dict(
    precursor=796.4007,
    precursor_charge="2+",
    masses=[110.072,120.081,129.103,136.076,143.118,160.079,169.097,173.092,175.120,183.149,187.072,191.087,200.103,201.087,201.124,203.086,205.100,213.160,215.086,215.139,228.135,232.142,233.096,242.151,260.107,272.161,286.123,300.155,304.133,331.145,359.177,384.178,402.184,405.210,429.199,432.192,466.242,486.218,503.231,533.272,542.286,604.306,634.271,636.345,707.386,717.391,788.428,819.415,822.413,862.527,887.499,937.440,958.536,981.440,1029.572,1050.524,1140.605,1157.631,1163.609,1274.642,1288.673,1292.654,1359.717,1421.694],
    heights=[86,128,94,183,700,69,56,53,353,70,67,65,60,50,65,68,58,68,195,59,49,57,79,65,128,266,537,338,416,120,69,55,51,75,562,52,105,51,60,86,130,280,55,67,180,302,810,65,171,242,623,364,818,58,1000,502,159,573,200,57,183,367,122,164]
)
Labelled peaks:
175.120 y1 +R
405.210 y3 +TE
533.272 y4 +Q
604.306 y5 +A
717.391 y6 +L
788.428 y7 +A
887.499 y8 +V
958.536 y9 +A
1029.572 y10 +A
1157.631 y11 +Q
1288.673 y12 +M
1359.717 y13 +A
233.096 b2 +MT
304.133 b3 +A
634.271 b6 +MQA
1140.605 y11-NH3
215.086 b2-H2O
286.123 b3-H2O
205.100 a2
173.092 internal-TA
200.103 internal-QA
203.086 internal-AM
242.151 internal-AAV
260.107 internal-MQ
331.145 internal-AMQ
402.184 internal-AMQA
432.192 internal-TAMQ
Candidate sequences:
  MTAMQAAVALAQTER (99%)
PTMs: none
Theoretical neutral mass: 1590.7858 Da
Mass error: +0.7 ppm
Cleavages seen: 12 of 14
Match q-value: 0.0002
Protein: dTDP-3-amino-3,6-dideoxy-alpha-D-galactopyranose transaminase (fdtB1, A0ABY3YU53)
Protein positions: 222-236
Taxon: Streptomyces rimosus
Measured neutral mass: 1590.787 Da

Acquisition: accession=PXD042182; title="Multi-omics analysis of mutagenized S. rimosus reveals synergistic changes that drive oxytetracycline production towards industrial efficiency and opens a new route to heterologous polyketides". In terms of species, the sample is from Streptomyces rimosus subsp. rimosus. Conditions of this sample: material: cells. Proteins were subjected to digestion with trypsin. Instrument | Q Exactive HF. Charge deconvolution was applied to those fragments whose charge was readable.